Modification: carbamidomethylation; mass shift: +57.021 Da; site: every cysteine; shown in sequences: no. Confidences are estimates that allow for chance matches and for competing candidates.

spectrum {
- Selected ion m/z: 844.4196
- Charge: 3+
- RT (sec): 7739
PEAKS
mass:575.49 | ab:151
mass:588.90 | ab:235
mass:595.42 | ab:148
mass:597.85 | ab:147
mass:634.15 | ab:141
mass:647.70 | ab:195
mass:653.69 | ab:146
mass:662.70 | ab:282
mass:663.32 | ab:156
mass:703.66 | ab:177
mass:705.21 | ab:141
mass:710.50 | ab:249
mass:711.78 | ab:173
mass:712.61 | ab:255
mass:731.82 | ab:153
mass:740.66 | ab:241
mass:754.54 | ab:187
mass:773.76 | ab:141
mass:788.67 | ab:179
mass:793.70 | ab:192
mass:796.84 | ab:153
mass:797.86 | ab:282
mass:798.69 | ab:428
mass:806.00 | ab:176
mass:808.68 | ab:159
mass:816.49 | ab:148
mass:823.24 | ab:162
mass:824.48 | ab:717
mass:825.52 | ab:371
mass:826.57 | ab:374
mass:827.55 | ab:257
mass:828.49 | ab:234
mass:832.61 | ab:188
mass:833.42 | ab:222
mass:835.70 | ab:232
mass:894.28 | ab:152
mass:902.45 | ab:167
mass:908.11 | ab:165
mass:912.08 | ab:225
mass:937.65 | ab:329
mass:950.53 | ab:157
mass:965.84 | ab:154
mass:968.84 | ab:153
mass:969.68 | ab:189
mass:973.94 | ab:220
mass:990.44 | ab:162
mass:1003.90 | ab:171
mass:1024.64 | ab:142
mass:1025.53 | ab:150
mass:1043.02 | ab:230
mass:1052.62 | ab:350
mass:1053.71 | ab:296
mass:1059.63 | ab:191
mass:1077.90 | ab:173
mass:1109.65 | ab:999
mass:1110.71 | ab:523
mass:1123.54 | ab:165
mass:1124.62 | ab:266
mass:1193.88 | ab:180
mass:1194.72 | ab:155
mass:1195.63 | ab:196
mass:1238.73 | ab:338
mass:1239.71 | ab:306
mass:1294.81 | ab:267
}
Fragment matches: 1109.65 = y10, 824.48 = y7, 1110.71 = y10 M+1, 825.52 = y7 M+1, 1052.62 = y9, 1238.73 = y11, 937.65 = y8, 1239.71 = y11 M+1, 1053.71 = y9 M+1, 710.50 = y6, 740.66 = b14 2+, 647.70 = b12 2+, 754.54 = y14 2+, 595.42 = y5, 597.85 = b11 2+, 1024.64 = b9, 705.21 = y13 2+
Top hit: VKGSFDQFDVAVEGDINDFSTLK 0.90
Chemical formula: C113H171N27O39
Error: +5.6 ppm
Matched intensity: 38%
Bond coverage: 10 of 22
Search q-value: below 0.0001
From protein: UPF0312 protein SAV2687 (SAV2687, Q99QV4)
Protein's organism: Staphylococcus aureus
Residues the ladder does not order: V1-D9, F19-K23

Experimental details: Material from Staphylococcus aureus subsp. aureus str. Newman was analysed. Cleaved with trypsin. Acquired with CID fragmentation. Expect fragment mass errors of up to 0.5 m/z.